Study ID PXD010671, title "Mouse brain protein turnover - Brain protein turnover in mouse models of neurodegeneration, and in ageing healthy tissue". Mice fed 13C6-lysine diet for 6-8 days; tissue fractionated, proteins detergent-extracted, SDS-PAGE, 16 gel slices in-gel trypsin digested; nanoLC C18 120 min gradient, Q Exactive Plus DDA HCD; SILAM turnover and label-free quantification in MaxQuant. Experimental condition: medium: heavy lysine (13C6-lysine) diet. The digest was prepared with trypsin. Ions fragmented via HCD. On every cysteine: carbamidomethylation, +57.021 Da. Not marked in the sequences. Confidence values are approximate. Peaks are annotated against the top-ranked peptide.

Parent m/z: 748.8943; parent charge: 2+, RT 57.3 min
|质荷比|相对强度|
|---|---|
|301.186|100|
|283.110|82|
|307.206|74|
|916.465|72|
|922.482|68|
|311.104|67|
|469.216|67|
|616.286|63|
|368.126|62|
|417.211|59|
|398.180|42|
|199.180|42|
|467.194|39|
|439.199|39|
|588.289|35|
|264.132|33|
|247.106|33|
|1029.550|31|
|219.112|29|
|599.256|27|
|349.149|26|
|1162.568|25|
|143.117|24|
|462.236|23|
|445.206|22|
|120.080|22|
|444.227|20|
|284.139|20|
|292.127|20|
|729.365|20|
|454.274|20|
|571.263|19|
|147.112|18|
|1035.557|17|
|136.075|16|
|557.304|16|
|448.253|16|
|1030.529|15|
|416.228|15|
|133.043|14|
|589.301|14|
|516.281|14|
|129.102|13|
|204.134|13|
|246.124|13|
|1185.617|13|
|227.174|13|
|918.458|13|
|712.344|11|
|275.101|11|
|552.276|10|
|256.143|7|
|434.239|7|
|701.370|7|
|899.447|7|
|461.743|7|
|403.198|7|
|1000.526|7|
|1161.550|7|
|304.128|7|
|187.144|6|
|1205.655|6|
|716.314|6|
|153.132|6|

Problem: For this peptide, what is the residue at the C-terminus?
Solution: It is lysine (K).

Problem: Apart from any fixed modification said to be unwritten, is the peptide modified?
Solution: Yes, the peptide is modified: a heavy SILAC label on K13.

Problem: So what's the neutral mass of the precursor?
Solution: Applying (m/z − 1.00728) × 2 yields 1495.774 Da.

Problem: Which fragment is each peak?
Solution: 153.132 y1, 307.206 y3, 454.274 y4, 922.482 y8, 461.743 y8(2+), 1035.557 y9, 292.127 b2, 349.149 b3, 462.236 b4, 275.101 b2-NH3, 444.227 b4-H2O, 445.206 b4-NH3, 557.304 b5-H2O, 264.132 a2, 434.239 a4, 398.180 internal PWN, 469.216 internal PWNA, 616.286 internal PWNAF, 120.080 imm. F, 136.075 imm. Y

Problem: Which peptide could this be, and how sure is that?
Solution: QYGIIPWNAFPGK[Label:13C(6)] 90%

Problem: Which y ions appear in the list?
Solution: y1, y3, y4, y8 and y9.

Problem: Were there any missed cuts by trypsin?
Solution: None present.

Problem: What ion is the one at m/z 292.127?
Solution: At m/z 292.127 the ion is b2, which denotes the first 2 residues (QY), charge 1+.

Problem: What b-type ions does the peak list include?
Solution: b2, b3 and b4.